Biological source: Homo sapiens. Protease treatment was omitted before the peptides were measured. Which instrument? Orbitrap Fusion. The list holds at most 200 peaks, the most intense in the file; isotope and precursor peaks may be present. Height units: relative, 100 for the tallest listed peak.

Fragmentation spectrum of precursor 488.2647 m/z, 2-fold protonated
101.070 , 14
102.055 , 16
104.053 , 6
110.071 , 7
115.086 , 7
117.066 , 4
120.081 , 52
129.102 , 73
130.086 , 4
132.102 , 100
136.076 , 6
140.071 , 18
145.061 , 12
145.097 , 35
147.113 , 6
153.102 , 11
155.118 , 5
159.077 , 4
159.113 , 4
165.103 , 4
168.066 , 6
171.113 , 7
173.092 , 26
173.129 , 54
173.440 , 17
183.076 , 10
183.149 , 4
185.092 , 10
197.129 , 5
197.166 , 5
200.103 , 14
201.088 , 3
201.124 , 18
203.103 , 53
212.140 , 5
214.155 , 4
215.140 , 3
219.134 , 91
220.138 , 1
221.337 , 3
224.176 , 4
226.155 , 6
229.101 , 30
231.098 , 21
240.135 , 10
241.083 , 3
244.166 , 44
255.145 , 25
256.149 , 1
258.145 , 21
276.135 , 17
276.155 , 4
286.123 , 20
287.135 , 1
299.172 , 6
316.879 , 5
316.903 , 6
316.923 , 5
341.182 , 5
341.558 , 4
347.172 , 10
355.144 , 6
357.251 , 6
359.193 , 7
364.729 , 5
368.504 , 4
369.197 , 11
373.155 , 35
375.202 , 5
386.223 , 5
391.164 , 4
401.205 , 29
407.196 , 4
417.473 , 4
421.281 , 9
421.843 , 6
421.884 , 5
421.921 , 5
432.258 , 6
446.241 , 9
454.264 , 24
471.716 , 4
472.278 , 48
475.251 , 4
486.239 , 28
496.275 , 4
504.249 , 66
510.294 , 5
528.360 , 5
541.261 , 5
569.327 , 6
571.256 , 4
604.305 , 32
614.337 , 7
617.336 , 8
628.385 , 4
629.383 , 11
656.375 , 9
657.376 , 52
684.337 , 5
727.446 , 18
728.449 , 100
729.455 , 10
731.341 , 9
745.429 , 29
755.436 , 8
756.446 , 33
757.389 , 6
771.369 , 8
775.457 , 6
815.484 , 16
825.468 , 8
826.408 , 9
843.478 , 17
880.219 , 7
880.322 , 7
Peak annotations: 132.102 y1 +I, 219.134 y2 +S, 276.155 y3 +G, 407.196 y4 +M, 504.249 y5 +P, 617.336 y6 +L, 745.429 y7 +K, 231.098 b2 +TE, 359.193 b3 +K, 472.278 b4 +L, 569.327 b5 +P, 757.389 b7 +MG, 201.124 y2-18, 258.145 y3-18, 486.239 y5-18, 341.182 b3-18, 454.264 b4-18, 826.408 b8-18, 203.103 a2, 286.123 int(PMG), 373.155 int(PMGS), 102.055 imm. E, 104.053 imm. M, 220.138 y2 M+1
Candidate peptides:
  TEKLPMGSI [0.99]
Modified residues: none; Monoisotopic mass: 974.5107 Da; Precursor error: +4.3 ppm; Order not fixed by the main ion series: T1-E2